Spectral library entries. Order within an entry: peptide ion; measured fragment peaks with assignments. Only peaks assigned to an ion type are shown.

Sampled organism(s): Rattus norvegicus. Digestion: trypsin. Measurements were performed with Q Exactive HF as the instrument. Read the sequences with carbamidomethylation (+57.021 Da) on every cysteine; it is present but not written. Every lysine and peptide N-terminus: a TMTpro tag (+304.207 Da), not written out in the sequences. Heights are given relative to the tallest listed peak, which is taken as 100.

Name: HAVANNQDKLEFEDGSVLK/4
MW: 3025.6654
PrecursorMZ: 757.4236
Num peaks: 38
120.081 10 immonium F
221.640 12 b1++
305.214 16 intact tag
414.278 6 a1
442.274 27 b1
451.320 77 y1
511.770 6 b7-NH3++
513.310 53 b2
548.336 5 int. DK
564.404 100 y2
584.383 18 a3
612.378 48 b3
663.472 20 y3
683.415 34 b4
750.504 9 y4
790.466 6 int. DKLE
797.458 28 b5
807.525 16 y5
911.500 27 b6
922.553 13 y6
1039.559 13 b7
1051.598 5 y7
1137.559 15 b8-NH3
1154.583 20 b8
1198.663 6 y8
1569.861 43 b9-NH3
1586.888 54 b9
1671.983 6 a10
1682.946 14 b10-NH3
1699.972 28 b10
1811.988 21 b11-NH3
1829.015 39 b11
1959.060 5 b12-NH3
1976.085 9 b12
1988.120 5 y12
2220.149 6 b14
2346.195 15 b16-H2O
2364.199 7 b16
ID confidence: almost certain, 99%